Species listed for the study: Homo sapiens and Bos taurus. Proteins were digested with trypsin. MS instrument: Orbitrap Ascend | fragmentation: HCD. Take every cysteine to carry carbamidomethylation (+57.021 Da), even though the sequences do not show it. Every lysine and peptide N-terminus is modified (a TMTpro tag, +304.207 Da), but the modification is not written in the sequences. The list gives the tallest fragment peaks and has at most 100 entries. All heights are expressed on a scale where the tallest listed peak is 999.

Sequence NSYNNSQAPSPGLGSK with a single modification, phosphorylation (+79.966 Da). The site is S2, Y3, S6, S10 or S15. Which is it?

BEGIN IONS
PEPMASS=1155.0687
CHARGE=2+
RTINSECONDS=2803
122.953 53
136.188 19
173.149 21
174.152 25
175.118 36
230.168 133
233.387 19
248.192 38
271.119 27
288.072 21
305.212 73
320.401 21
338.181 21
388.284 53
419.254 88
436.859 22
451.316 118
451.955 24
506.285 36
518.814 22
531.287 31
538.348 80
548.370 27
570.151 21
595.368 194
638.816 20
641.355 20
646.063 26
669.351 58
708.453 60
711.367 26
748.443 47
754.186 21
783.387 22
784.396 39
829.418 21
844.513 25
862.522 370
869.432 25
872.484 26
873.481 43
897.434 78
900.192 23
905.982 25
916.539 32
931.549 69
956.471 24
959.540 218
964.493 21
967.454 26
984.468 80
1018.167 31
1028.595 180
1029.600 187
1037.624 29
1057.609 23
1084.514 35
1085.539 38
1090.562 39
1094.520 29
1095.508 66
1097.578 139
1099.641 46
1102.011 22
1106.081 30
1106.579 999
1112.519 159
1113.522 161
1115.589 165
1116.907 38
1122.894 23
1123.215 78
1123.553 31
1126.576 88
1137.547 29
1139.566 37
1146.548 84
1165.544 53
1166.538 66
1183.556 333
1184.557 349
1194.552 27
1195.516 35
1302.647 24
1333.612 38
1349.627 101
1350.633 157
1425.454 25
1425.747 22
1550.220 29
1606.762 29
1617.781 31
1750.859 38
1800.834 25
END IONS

The peptide is NSYNNSQAPS[+79.9663]PGLGSK, with the modification on S10. A modification at S10 accounts for b7 at 1112.519, y8 at 1126.576 and b8 at 1183.556, whereas one at S6 does not. With the modification on S10 there is a fit to y2 at 538.348, y3 at 595.368 and y6 at 862.522; with it on S15 there is not. Compatible with b7 at 1112.519, y8 at 1126.576 and b8 at 1183.556: S10. Not compatible: Y3.

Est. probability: 0.99
Marked peaks: 451.316 y1, 538.348 y2, 595.368 y3, 708.453 y4, 862.522 y6, 1126.576 y8, 419.254 b1, 506.285 b2, 669.351 b3, 783.387 b4, 897.434 b5, 984.468 b6, 1112.519 b7, 1183.556 b8, 748.443 y5-NH3, 844.513 y6-H2O, 931.549 y7-H3PO4, 1028.595 y8-H3PO4, 1099.641 y9-H3PO4, 1094.520 b7-H2O, 1165.544 b8-H2O, 1166.538 b8-NH3, 1349.627 b10-H3PO4, 641.355 a3, 869.432 a5, 956.471 a6, 1106.081 precursor-H3PO4²⁺, 1146.548 precursor-NH3²⁺, 305.212 cleaved tag, 1029.600 y8-H3PO4+i, 1113.522 b7+i, 1184.557 b8+i, 1350.633 b10-H3PO4+i